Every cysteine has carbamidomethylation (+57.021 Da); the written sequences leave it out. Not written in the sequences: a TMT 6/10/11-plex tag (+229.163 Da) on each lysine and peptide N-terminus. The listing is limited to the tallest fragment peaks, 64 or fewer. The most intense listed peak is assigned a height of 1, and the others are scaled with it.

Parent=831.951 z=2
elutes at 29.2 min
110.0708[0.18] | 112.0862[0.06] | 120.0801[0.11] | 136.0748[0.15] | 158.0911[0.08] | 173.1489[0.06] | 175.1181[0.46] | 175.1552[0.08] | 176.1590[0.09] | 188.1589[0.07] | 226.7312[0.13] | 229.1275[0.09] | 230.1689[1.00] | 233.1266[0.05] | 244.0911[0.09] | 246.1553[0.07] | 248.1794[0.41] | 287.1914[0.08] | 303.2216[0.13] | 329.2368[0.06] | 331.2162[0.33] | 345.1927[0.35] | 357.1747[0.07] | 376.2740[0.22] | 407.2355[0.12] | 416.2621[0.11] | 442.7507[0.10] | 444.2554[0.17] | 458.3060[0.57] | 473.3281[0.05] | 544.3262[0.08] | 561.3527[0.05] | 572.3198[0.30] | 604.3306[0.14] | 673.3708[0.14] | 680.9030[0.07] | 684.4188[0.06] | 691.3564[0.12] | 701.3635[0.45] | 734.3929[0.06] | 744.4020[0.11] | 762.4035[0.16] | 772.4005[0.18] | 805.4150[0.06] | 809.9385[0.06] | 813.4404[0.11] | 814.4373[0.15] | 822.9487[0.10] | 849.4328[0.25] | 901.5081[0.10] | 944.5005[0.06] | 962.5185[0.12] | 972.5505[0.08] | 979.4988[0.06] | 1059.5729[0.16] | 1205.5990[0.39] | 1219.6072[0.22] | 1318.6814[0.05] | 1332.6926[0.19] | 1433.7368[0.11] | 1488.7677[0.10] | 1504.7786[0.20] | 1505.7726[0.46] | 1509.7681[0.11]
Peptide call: TLCSASLQDIVAR
Chance of being right: 99%
Not ruled out: nothing close
Modifications: only the fixed ones
Calculated monoisotopic mass: 1661.8973 Da
Matched intensity: 50%
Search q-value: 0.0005
Measured neutral mass: 1661.887 Da
Cleavage: one end was not made by the enzyme
Order not fixed by the main ion series: Q8-D9
Marked peaks: 112.0862 = imm(R-NH3), 158.0911 = y1-NH3, 175.1181 = y1, 229.1275 = y2-NH3, 230.1689 = cleaved tag, 244.0911 = int(QD), 246.1553 = y2, 303.2216 = a1, 331.2162 = b1, 357.1747 = int(LQD), 442.7507 = y8-NH3^2, 458.3060 = y4, 604.3306 = b3, 691.3564 = b4, 762.4035 = b5, 822.9487 = prec-H2O^2, 849.4328 = b6, 901.5081 = y8, 944.5005 = b7-H2O, 962.5185 = b7, 972.5505 = y9, 1059.5729 = y10, 1205.5990 = b9, 1219.6072 = y11, 1318.6814 = b10, 1332.6926 = y12, 1488.7677 = b12

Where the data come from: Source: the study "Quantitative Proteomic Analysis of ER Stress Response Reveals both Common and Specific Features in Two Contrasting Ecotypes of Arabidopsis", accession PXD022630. The sample analysed here came from Arabidopsis thaliana. The sample: material: whole seedlings. Proteins were digested with trypsin. Instrument: Q Exactive, HCD.